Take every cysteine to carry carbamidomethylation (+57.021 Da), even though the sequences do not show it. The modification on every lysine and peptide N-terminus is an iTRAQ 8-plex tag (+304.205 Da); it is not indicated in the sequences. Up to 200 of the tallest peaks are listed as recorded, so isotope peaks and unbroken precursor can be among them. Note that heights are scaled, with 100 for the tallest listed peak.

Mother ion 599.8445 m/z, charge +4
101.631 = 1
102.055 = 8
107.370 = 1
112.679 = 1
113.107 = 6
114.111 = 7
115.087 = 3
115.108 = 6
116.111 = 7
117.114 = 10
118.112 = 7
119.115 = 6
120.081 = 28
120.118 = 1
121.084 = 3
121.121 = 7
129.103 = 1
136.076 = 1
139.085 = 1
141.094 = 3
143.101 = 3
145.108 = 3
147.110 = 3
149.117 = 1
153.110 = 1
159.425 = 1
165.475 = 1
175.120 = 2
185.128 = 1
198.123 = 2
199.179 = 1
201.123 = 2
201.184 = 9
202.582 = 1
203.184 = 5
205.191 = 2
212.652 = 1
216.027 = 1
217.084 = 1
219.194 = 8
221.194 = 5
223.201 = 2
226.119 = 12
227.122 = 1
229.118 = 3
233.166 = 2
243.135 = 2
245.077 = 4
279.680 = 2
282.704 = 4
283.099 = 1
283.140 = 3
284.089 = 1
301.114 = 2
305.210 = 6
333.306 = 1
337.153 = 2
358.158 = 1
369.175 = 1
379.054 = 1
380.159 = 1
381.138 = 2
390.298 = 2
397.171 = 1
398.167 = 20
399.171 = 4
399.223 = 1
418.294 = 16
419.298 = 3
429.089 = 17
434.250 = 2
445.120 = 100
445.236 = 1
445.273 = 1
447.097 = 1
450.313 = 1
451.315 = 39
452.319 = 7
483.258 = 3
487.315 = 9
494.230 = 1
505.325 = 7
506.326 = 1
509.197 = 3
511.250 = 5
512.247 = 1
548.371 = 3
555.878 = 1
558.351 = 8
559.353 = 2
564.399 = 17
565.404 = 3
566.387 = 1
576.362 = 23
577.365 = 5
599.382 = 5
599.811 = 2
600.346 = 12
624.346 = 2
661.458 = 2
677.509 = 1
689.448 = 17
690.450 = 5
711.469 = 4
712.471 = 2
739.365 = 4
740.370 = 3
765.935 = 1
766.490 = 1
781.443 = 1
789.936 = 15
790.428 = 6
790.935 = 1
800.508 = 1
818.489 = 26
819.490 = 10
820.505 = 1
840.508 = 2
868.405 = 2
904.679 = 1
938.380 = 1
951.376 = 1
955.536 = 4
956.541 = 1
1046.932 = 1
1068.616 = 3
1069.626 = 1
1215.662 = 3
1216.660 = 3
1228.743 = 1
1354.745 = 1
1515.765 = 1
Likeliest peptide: ISALEPQGDILDEFLK (99%)
Modifications: only the fixed ones | Cleavages seen: 11 of 15 | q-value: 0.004 | Observed mass: 2395.349 Da | Residues whose order the peaks leave open: P6-I10
Matched peaks: immonium E = 102.055, reporter ion = 113.107, reporter ion = 114.111, reporter ion = 115.108, reporter ion = 116.111, reporter ion = 117.114, reporter ion = 118.112, reporter ion = 119.115, reporter ion = 120.118, reporter ion = 121.121, AL internal = 185.128, PQ-CO internal = 198.123, DI-CO internal = 201.123, DE-CO internal = 217.084, PQ internal = 226.119, PQ internal isotope = 227.122, DI internal = 229.118, LE internal = 243.135, DE internal = 245.077, y2^2+ = 282.704, PQG internal = 283.140, QGD internal = 301.114, intact tag = 305.210, LDE internal = 358.158, a1 = 390.298, PQGD internal = 398.167, PQGD internal isotope = 399.171, GDIL internal = 399.223, b1 = 418.294, b1 isotope = 419.298, y1 = 451.315, y1 isotope = 452.319, b2-H2O = 487.315, b2 = 505.325, b2 isotope = 506.326, PQGDI internal = 511.250, PQGDI internal isotope = 512.247, a3 = 548.371, b3-H2O = 558.351, b3-H2O isotope = 559.353, y2 = 564.399, y2 isotope = 565.404, b3 = 576.362, b3 isotope = 577.365, a4 = 661.458, b4 = 689.448, b4 isotope = 690.450, y3 = 711.469, y3 isotope = 712.471, y11^2+ = 789.936, y11^2+ isotope = 790.428, y11^2+ 2nd isotope = 790.935, b5 = 818.489, b5 isotope = 819.490, b5 2nd isotope = 820.505, y4 = 840.508, y5 = 955.536, y5 isotope = 956.541, y6 = 1068.616, y6 isotope = 1069.626

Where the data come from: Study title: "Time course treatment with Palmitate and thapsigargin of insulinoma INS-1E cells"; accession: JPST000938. In terms of species, the sample is from Rattus rattus. Sample conditions: material: INS-1E insulinoma cells; strain: INS-1E. Digestion protease: trypsin. Run on LTQ Orbitrap Velos, fragmented with HCD.